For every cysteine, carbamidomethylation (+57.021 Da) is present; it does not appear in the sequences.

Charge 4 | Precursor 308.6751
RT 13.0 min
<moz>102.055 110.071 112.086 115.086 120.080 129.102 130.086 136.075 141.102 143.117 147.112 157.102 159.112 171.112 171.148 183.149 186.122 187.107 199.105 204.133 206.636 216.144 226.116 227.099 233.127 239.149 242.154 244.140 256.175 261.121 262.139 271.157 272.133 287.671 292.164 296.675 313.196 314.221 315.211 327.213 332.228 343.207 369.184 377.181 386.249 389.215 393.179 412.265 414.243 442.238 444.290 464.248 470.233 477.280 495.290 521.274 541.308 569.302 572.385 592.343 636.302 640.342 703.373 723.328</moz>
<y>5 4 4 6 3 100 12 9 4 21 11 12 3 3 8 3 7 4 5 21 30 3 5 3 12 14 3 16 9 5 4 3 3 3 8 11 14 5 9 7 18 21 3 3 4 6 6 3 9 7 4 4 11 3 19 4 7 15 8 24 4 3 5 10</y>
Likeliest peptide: AVRSPEPYKGK
Reliability: 99%
Also possible: none
Modifications: none; Calculated monoisotopic mass: 1230.6721 Da; Error: -0.6 ppm; Share of listed intensity explained: 55%; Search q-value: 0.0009; Precursor neutral mass: 1230.671 Da; Order not fixed by the main ion series: A1-V2, P5-E6
Fragment matches:
imm. E	102.06
imm. R-NH3	112.09
y1-H2O	129.10
y1-NH3	130.09
imm. Y	136.08
a2	143.12
y1	147.11
b2	171.11
y2-H2O	186.12
y2-NH3	187.11
y2	204.13
y5(2+)	296.68
b3	327.21
y3	332.23
VRS internal	343.21
a4	386.25
PYK internal	389.22
b4	414.24
RSPE internal	470.23
y4-H2O	477.28
y4	495.29
y5	592.34
b6	640.34
y6-H2O	703.37

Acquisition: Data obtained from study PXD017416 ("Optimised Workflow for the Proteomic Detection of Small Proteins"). The sample was taken from Bacillus subtilis subsp. subtilis str. 168. Peptides were produced with trypsin as the protease. Fragmented using HCD.